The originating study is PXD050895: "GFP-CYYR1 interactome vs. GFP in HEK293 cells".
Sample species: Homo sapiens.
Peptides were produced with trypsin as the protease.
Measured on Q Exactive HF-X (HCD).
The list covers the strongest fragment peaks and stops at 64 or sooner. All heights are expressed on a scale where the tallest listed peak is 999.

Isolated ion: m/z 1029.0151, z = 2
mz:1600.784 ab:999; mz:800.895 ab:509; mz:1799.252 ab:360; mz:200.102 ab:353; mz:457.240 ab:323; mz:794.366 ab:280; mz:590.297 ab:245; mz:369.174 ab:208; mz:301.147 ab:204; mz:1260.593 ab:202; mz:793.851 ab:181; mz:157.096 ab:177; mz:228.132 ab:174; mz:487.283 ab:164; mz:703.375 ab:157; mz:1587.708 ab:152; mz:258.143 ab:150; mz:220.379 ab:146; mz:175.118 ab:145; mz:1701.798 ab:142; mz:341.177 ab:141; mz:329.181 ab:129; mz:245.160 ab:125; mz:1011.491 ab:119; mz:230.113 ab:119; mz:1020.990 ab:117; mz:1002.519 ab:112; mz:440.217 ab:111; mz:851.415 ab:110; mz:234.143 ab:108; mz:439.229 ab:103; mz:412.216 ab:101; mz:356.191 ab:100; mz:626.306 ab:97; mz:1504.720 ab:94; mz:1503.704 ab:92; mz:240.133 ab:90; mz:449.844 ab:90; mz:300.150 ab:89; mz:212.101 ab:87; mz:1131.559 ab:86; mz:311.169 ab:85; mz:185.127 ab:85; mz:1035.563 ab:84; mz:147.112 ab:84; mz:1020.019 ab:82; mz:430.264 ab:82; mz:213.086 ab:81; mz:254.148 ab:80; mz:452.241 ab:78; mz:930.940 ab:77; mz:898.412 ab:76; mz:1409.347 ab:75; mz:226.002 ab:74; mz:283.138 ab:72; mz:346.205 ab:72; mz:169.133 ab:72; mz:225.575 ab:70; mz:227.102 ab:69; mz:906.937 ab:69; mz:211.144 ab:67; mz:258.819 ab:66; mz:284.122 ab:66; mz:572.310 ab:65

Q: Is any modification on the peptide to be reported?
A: No, none to report.

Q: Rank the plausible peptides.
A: GVAQTPGSVEEDALLCGPVSK
Confidence in the match: 0.99

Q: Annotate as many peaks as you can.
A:
* 147.112 = y1
* 157.096 = b2
* 185.127 = int(AL)
* 200.102 = int(AQ)
* 212.101 = int(QT-H2O)
* 228.132 = b3
* 230.113 = int(QT)
* 234.143 = y2
* 254.148 = int(GPV)
* 283.138 = int(AQT-H2O)
* 301.147 = int(AQT)
* 341.177 = int(PGSV)
* 356.191 = b4
* 430.264 = y4
* 439.229 = b5-H2O
* 440.217 = b5-NH3
* 457.240 = b5
* 487.283 = y5
* 590.297 = y6
* 703.375 = y7
* 800.895 = y16 2+
* 851.415 = y17 2+
* 906.937 = y18-NH3 2+
* 1002.519 = y10
* 1131.559 = y11
* 1260.593 = y12
* 1503.704 = y15
* 1504.720 = y15 iso1
* 1600.784 = y16

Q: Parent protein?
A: Mitochondrial genome maintenance exonuclease 1 (MGME1, Q9BQP7), residues 64 to 84.

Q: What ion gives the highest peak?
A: It is y16 at m/z 1600.784: the last 16 residues (PGSVEEDALLCGPVSK), charge 1+.